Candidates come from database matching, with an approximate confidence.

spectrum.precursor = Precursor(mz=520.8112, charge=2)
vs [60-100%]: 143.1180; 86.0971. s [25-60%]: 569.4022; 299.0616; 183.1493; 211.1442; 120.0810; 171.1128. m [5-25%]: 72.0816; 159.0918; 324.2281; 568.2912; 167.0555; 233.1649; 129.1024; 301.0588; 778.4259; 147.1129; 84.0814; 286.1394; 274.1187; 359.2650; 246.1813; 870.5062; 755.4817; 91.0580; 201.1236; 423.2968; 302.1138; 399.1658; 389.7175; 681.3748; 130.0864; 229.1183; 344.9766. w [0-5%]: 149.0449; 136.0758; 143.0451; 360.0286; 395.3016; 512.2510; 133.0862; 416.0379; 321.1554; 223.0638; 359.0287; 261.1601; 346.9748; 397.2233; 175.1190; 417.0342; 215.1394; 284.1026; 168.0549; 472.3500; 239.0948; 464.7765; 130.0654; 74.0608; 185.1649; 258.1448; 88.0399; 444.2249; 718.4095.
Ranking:
1. GLDWPLIVK: 99%
Molecular formula: C51H81N11O12
Monoisotopic mass: 1039.6066 Da
Mass error: +1.2 ppm
Share of listed intensity explained: 68%
Organism: Dicentrarchus labrax
Peak assignments:
72.0816  imm. V
84.0814  imm. K-NH3
86.0971  imm. L/I
88.0399  imm. D
129.1024  y1-H2O
130.0864  y1-NH3
143.1180  a2
147.1129  y1
159.0918  imm. W
171.1128  b2
183.1493  internal PL-CO
201.1236  internal LD-CO
211.1442  internal PL
229.1183  internal LD
246.1813  y2
258.1448  a3
274.1187  internal DW-CO
286.1394  b3
302.1138  internal DW
324.2281  internal PLI
359.2650  y3
397.2233  internal WPL
399.1658  internal DWP
423.2968  internal PLIV
472.3500  y4
512.2510  internal LDWP
569.4022  y5
755.4817  y6
870.5062  y7

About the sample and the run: The sample was obtained from Dicentrarchus labrax. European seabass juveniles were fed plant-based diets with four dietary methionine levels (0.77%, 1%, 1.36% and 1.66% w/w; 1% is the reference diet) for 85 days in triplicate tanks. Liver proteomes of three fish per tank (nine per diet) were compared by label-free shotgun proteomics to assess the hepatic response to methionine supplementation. Sample conditions: material: liver; time: 85 days of feeding. Protease for the digest: trypsin. Instrument for these spectra: Q Exactive.